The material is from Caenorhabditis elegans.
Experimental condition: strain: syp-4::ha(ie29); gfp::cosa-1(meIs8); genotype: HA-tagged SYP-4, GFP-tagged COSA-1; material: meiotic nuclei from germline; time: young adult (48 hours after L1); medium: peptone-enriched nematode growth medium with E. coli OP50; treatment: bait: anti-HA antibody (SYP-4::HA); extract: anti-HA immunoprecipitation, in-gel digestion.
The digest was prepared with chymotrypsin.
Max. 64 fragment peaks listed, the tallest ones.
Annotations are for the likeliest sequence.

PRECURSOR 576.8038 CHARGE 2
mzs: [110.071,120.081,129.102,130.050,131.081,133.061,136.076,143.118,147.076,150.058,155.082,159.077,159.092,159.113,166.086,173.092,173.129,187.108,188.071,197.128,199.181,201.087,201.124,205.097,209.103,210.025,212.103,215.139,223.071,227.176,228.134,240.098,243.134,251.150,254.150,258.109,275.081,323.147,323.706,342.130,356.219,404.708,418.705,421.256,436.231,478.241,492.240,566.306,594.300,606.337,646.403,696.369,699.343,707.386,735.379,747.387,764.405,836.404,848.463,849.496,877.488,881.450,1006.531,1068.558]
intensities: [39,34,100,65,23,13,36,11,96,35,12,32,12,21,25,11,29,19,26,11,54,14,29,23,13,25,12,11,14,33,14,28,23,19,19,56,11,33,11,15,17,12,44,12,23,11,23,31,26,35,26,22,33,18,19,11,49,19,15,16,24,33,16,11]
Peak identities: 147.076 y1 +Q, 696.369 y6, 881.450 y8 +NA, 159.077 b2 +AS, 594.300 b6, 707.386 b7 +L, 764.405 b8 +G, 877.488 b9 +I, 1006.531 b10 +E, 130.050 y1-NH3, 258.109 y2-H2O, 254.150 b3-H2O, 131.081 a2, 566.306 a6, 849.496 a9, 323.147 int NAH, 421.256 int HLGI, 436.231 int INAH, 110.071 imm. H
Call: ASINAHLGIEQ
Confidence: confident, 99%
Modified residues: none | Molecular formula: C49H81N15O17 | Theoretical neutral mass: 1151.5935 Da | Error: -0.4 ppm | Share of listed intensity explained: 38% | Cleavages seen: 8 of 10 | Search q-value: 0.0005 | From protein: Casein kinase I isoform alpha (kin-19, P42168) | Position in protein: 187-197 | Peptide ends: one end was not made by the enzyme